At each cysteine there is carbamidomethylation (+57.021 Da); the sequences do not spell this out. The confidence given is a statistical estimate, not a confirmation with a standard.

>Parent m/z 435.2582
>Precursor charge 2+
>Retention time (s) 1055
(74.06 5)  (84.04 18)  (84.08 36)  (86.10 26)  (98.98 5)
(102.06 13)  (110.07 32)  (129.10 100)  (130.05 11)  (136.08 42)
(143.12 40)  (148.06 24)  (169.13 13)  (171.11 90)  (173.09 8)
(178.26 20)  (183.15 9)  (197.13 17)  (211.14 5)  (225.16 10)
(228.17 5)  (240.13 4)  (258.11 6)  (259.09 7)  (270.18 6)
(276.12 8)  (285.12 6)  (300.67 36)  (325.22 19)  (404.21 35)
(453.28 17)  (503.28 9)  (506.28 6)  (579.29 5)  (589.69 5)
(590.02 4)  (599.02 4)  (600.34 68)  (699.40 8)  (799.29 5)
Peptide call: VAVPVKQE (prob. 0.99)
Intensity explained: 62%; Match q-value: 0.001; Protein's organism: Homo sapiens; Precursor neutral mass: 868.502 Da
Marked peaks: 171.11 -> b2, 600.34 -> y5, 143.12 -> a2, 84.08 -> immonium K-NH3, 300.67 -> y5++, 404.21 -> y3, 148.06 -> y1, 325.22 -> int PVK, 84.04 -> immonium E-H2O, 453.28 -> int PVKQ, 197.13 -> int VP, 169.13 -> int VP-CO, 102.06 -> immonium E, 130.05 -> y1-H2O, 503.28 -> y4, 276.12 -> y2, 699.40 -> y6, 259.09 -> y2-NH3, 270.18 -> b3, 258.11 -> y2-H2O, 228.17 -> int VK

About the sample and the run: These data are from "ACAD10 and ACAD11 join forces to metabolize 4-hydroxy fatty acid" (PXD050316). Biological source: Homo sapiens. Sample conditions: material: cell lysate affinity pull-down; extract: anti-HA pull-down. Protein digestion was performed with Glu-C. Mass spectrometer: Orbitrap Fusion Lumos. Fragmentation method: HCD.